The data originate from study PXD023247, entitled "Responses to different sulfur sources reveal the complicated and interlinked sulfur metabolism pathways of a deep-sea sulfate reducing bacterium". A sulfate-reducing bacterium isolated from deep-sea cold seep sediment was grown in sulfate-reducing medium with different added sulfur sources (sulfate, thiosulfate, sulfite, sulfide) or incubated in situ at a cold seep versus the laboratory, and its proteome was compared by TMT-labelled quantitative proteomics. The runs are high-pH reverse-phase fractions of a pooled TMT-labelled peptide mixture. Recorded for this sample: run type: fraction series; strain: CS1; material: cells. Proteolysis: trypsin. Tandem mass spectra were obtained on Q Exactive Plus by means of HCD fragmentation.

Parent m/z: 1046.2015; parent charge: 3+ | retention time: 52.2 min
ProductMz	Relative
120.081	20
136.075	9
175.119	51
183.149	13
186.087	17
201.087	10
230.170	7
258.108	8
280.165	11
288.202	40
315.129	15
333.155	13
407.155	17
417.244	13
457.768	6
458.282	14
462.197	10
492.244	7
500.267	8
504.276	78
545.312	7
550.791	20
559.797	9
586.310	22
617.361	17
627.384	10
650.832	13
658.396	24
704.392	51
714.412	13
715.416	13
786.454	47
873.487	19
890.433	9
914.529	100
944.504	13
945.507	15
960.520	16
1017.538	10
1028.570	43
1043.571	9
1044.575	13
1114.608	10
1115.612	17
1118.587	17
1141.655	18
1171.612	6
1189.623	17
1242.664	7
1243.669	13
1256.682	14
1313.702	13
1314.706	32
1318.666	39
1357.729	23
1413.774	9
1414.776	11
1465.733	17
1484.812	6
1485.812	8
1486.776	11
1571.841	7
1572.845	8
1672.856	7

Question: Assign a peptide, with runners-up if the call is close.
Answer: {"(+229.16)-LDSLQSSGTAEFGQETDLNPISISEIR": "high"}

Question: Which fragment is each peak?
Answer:
mz,ion
120.08,imm. F
175.12,y1
186.09,int(GQ)
201.09,int(AE)
230.17,whole tag
258.11,int(QE)
288.20,y2
315.13,int(GQE)
333.16,int(FGQ)
417.24,y3
457.77,y8++
458.28,b2
462.20,int(EFGQ)
504.28,y4
545.31,b3
617.36,y5
658.40,b4
704.39,y6
786.45,b5
873.49,b6
914.53,y8
960.52,b7
1017.54,b8
1028.57,y9
1118.59,b9
1141.66,y10
1171.61,b10-H2O
1189.62,b10
1256.68,y11
1318.67,b11
1357.73,y12
1465.73,b12
1486.78,y13

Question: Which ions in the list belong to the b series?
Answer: b2, b3, b4, b5, b6, b7, b8, b9, b10, b11 and b12.

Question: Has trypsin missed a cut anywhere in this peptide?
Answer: Missed cleavages: none.